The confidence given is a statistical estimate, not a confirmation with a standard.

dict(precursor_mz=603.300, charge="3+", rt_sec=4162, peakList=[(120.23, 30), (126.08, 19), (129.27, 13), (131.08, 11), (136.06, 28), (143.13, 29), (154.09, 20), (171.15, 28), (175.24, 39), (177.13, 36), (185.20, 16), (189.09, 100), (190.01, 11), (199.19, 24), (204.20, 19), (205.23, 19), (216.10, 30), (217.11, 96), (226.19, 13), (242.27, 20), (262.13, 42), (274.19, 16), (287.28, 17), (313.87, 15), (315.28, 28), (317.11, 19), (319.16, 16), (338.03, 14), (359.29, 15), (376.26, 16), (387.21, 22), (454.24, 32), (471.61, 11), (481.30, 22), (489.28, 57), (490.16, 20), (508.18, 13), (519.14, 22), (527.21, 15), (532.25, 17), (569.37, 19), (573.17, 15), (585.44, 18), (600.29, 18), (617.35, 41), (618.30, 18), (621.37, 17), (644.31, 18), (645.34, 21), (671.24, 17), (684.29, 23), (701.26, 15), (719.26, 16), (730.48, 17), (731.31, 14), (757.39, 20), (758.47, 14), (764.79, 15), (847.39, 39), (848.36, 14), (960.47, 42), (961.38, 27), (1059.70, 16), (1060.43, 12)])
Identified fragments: {"120.23": "imm. F", "136.06": "imm. Y", "189.09": "a2+", "204.20": "y2+", "217.11": "b2+", "317.11": "y3+", "387.21": "b4+", "454.24": "y4+", "569.37": "y5+", "621.37": "b6+", "684.29": "y6+", "847.39": "y7+", "960.47": "y8+", "961.38": "y8+ M+1"}
Peptide call: SEIGFSQVLYDDHIGK
Match probability: 0.99
Next best: none
Mods: none; Chemical formula: C81H122N20O27; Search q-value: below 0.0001; Protein match: Aspartokinase (ask, I7GFK4); Location: 331-346; Protein's organism: Mycolicibacterium smegmatis

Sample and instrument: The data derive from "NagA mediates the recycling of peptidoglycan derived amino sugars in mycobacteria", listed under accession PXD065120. Sample species: Mycolicibacterium smegmatis. The sample: material: whole cells; medium: Middlebrook 7H9; time: mid-exponential phase (OD600 0.8); genotype: wild type. Protein digestion was performed with trypsin. The data come from Orbitrap Fusion. Fragment tolerance: 0.5 m/z.